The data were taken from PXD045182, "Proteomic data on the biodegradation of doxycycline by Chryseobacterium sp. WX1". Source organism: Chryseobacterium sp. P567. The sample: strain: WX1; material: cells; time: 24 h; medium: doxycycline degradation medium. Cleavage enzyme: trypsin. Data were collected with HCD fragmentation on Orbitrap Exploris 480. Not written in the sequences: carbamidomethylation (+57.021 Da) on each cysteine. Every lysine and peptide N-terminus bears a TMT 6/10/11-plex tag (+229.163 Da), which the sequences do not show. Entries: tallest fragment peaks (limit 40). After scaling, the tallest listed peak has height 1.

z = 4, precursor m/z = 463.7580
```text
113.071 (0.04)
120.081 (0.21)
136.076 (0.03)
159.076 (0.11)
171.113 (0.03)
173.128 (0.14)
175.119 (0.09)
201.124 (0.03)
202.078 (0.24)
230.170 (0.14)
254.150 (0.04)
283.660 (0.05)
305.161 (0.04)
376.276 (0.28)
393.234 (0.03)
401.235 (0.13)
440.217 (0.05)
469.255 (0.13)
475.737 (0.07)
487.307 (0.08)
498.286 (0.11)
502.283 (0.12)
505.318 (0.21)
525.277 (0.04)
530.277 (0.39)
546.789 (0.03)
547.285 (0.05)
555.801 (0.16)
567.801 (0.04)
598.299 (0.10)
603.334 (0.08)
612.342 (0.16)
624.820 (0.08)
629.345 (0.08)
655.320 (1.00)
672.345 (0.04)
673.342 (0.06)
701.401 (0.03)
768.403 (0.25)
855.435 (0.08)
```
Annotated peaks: {"376.276": "y(1)+", "505.318": "y(2)+", "555.801": "y(8)++", "612.342": "y(9)++", "401.235": "b(2)+", "530.277": "b(3)+", "629.345": "b(4)+", "487.307": "y(2)-H2O+", "701.401": "y(4)-NH3+", "547.285": "y(8)-NH3++", "603.334": "y(9)-H2O++", "502.283": "a(3)+", "230.170": "whole tag"}
Matches:
1. GNEVIDAIANVEK with a sodium ion in place of a proton (+21.982 Da); the site is not settled | 90%
Protein: peptidylprolyl isomerase (EU348_21225, A0A411DUA7)
Location: 154-166